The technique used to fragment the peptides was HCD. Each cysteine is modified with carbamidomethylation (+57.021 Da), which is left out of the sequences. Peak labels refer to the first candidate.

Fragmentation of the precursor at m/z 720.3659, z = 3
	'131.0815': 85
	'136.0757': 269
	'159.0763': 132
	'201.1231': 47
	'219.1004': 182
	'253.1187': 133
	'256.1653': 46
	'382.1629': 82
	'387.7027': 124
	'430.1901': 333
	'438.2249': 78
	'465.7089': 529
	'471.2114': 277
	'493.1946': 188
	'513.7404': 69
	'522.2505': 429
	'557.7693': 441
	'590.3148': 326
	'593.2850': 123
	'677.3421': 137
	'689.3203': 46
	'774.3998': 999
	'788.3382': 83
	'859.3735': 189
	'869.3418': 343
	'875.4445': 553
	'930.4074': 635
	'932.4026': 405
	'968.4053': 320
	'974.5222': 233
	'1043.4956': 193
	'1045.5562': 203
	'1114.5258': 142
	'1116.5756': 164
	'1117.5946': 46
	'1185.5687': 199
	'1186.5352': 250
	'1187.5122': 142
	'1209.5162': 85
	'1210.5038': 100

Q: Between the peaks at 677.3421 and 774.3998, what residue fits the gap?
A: For a gap of 97.0577, the match is proline (P), with residue mass 97.0528.

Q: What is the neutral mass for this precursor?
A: 2158.076 Da, i.e. (m/z − 1.00728) × 3.

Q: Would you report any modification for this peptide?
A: No reportable modification.

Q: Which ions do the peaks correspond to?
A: 590.3148 y_6; 677.3421 y_7; 774.3998 y_8; 387.7027 y_8 2+; 875.4445 y_9; 438.2249 y_9 2+; 974.5222 y_10; 1045.5562 y_11; 1116.5756 y_12; 788.3382 b_6; 859.3735 b_7; 430.1901 b_7 2+; 930.4074 b_8; 465.7089 b_8 2+; 1043.4956 b_9; 522.2505 b_9 2+; 1114.5258 b_10; 557.7693 b_10 2+; 1185.5687 b_11; 593.2850 b_11 2+; 513.7404 b_9-NH3 2+; 131.0815 int. SA-CO; 159.0763 int. SA; 201.1231 int. VT; 256.1653 int. AAL

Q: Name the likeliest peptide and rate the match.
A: RMDQEQAALAAVTPSPTSASK
Match confidence: 99%

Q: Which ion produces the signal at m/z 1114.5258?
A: The peak at m/z 1114.5258 is assigned to b_10, which represents the first 10 residues (RMDQEQAALA), charge 1+.

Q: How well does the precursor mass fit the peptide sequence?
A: The calculated m/z comes out at 720.3636, for an error of +3.3 ppm.

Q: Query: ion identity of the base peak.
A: m/z 774.3998: y_8, the last 8 residues (PSPTSASK), charge 1+.

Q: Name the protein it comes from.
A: Cytoplasmic polyadenylation element-binding protein 1 (CPEB1, Q9BZB8), residues 232 to 252.